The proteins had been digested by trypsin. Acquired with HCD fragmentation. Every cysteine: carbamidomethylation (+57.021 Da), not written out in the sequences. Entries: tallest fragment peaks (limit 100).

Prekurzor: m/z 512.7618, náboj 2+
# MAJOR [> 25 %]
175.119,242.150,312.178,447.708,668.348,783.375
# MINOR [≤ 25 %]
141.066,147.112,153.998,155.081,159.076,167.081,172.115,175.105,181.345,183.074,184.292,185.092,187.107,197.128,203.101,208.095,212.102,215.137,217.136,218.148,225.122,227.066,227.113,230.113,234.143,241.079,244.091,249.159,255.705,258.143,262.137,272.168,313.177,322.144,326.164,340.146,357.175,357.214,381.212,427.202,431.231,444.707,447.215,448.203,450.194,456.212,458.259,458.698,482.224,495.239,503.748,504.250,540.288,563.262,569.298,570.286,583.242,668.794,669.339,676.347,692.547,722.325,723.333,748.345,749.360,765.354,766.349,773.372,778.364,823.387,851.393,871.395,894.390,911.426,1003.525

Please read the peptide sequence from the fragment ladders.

Since the precursor at m/z 512.7618 has charge 2+, its neutral mass is 1023.509 Da.

From the C-terminus, the y series, with water plus one proton (19.018) as its origin:
y1 175.119: +156.101 = R
y2 312.178: +137.059 = H
y3 427.202: +115.024 = D
y4 540.288: +113.086 = L/I
y5 668.348: +128.060 = Q
y6 783.375: +115.027 = D
y7 911.426: +128.051 = Q
Subtracting the last y ion from MH+: 113.09 = L/I

b series read N-terminus first; origin at a proton (1.007):
b2 242.150: +241.143 = perhaps L/I + Q (order unknown)
b3 357.175: +115.025 = D

The matched peptide is LQDQLDHR, calculated mass 1023.510 Da. Note that the steps do not separate L from I.

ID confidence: almost certain, 99%
Fragment matches: 175.119 = y1 | 225.122 = b2-NH3 | 242.150 = b2 | 244.091 = QD internal | 262.137 = y4-NH3++ | 312.178 = y2 | 326.164 = y5-NH3++ | 340.146 = b3-NH3 | 357.175 = b3 | 427.202 = y3 | 447.215 = y7-H2O++ | 447.708 = y7-NH3++ | 456.212 = y7++ | 503.748 = precursor-H2O++ | 504.250 = precursor-NH3++ | 540.288 = y4 | 668.348 = y5 | 765.354 = y6-H2O | 766.349 = y6-NH3 | 783.375 = y6 | 894.390 = y7-NH3 | 911.426 = y7